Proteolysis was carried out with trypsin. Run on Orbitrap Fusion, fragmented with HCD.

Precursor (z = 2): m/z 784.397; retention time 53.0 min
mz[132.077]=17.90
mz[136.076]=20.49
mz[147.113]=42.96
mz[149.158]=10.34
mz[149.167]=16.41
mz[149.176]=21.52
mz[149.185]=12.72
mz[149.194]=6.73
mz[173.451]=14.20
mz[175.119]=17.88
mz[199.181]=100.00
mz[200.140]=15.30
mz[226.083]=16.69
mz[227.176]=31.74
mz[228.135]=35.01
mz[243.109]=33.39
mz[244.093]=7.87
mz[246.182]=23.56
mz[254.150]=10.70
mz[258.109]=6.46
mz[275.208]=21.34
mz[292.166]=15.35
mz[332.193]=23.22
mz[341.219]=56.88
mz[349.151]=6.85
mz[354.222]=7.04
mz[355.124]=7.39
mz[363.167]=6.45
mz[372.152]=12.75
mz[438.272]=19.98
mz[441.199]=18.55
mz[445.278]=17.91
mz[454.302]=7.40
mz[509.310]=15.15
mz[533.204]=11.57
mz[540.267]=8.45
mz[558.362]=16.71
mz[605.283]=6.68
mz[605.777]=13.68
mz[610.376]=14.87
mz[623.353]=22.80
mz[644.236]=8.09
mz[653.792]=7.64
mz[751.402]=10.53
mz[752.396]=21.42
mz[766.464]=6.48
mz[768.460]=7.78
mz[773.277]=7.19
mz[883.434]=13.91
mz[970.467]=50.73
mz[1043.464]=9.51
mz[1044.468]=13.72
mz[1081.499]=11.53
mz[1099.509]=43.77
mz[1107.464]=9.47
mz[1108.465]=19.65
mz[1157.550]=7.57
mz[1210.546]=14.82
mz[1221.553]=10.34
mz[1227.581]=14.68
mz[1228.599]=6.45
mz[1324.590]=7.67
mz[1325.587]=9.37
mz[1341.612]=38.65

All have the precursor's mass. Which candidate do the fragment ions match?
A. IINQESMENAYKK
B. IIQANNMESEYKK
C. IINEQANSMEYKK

Selected: A, IINQESMENAYKK. Matched b and y ions: 12 for A, 5 for B and 8 for C.

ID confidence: very strong, 99%
Assignments:
immonium Y	136.076
y1	147.113
a2	199.181
internal IN-CO	200.140
internal EN-H2O	226.083
b2	227.176
internal IN	228.135
internal NQ	243.109
internal EN	244.093
internal QE	258.109
y2	275.208
internal YK	292.166
b3	341.219
internal NAY	349.151
internal NQE	372.152
y3	438.272
y4	509.310
y10-H2O++	605.283
y10-NH3++	605.777
y5	623.353
y6	752.396
y7	883.434
y8	970.467
y9-H2O	1081.499
y9	1099.509
y10-NH3	1210.546
y11-NH3	1324.590
y11-NH3 M+1	1325.587
y11	1341.612